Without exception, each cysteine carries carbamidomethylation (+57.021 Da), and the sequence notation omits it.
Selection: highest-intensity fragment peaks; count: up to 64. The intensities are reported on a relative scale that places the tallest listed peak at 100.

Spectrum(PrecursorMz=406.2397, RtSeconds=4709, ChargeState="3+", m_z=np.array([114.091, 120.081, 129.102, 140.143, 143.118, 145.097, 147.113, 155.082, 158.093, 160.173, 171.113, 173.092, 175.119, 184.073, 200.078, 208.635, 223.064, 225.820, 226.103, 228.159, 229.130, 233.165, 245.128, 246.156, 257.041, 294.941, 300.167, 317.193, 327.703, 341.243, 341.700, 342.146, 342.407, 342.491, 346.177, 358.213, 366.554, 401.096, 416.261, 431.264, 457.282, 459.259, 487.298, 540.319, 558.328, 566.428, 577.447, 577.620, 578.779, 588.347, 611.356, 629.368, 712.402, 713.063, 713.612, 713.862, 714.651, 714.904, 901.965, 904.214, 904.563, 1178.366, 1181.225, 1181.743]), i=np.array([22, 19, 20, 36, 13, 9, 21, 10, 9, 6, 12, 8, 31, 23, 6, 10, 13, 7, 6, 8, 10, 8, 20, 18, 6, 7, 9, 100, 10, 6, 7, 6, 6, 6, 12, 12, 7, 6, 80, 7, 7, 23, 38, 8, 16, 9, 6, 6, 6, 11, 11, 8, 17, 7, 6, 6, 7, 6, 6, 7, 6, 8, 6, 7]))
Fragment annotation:
- 317.19: y3
- 416.26: y4
- 487.30: y5
- 175.12: y1
- 459.26: b4
- 245.13: int. PF
- 120.08: F immonium
- 246.16: y2
- 712.40: b7-H2O
- 558.33: b5
- 171.11: a2
- 346.18: b3
- 358.21: int. PFL
- 588.35: y6
- 611.36: b6-H2O
- 229.13: y2-NH3
- 155.08: int. AT-H2O
- 208.64: y4++
- 158.09: y1-NH3
- 145.10: int. AT-CO
- 300.17: y3-NH3
- 173.09: int. AT
- 629.37: b6
- 540.32: b5-H2O
- 431.26: a4
- 457.28: int. PFLV
Top candidate: TPFLVATAVAAR (very high)
Formula: C56H93N15O15; Precursor mass error: -0.2 ppm; Explained intensity: 59%

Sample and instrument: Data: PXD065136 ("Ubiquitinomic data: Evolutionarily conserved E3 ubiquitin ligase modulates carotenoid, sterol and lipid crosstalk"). Taxon: Phaffia rhodozyma. Sample details: strain: CBS 6938; material: cells; time: 12 h culture; extract: K-ε-GG ubiquitin remnant peptide enrichment. Proteolytic enzyme: trypsin. For these measurements the instrument was Q Exactive HF-X and fragmentation was done by HCD.